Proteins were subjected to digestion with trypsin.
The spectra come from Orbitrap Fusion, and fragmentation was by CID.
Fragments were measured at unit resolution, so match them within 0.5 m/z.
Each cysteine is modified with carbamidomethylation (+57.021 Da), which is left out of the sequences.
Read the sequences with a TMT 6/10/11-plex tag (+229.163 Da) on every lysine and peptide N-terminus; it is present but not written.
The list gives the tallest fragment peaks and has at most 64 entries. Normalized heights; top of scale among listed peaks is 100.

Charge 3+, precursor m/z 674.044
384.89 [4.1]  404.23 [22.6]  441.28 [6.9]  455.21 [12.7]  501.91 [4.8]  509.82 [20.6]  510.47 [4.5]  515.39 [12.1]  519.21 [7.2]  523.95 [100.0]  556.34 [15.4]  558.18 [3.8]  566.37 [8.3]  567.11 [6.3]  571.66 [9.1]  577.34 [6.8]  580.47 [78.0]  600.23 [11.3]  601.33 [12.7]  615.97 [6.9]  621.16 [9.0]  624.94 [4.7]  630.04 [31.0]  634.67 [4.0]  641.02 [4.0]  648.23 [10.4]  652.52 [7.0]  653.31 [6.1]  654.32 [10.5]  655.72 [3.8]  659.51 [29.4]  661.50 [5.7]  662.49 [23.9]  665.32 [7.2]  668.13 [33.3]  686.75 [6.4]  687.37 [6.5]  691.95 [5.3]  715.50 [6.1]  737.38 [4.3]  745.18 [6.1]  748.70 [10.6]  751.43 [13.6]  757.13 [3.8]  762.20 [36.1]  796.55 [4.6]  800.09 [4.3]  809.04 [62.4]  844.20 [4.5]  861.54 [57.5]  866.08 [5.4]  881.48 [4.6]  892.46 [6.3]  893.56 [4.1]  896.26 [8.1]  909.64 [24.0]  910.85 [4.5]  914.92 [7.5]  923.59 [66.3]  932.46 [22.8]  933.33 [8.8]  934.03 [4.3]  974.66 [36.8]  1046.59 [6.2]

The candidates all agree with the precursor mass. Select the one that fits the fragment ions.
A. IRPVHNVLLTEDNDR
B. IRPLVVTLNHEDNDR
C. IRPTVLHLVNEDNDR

It's C: IRPTVLHLVNEDNDR.

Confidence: firm
Identified fragments: 404.23 [y3+], 519.21 [y4+], 648.23 [y5+], 762.20 [y6+], 861.54 [y7+], 974.66 [y8+], 556.34 [y9++], 662.49 [y11++], 796.55 [b5+], 909.64 [b6+], 455.21 [b6++], 1046.59 [b7+], 523.95 [b7++], 580.47 [b8++], 630.04 [b9++], 751.43 [b11++], 809.04 [b12++], 866.08 [b13++], 923.59 [b14++], 621.16 [b9-H2O++], 668.13 [prec-H2O+++]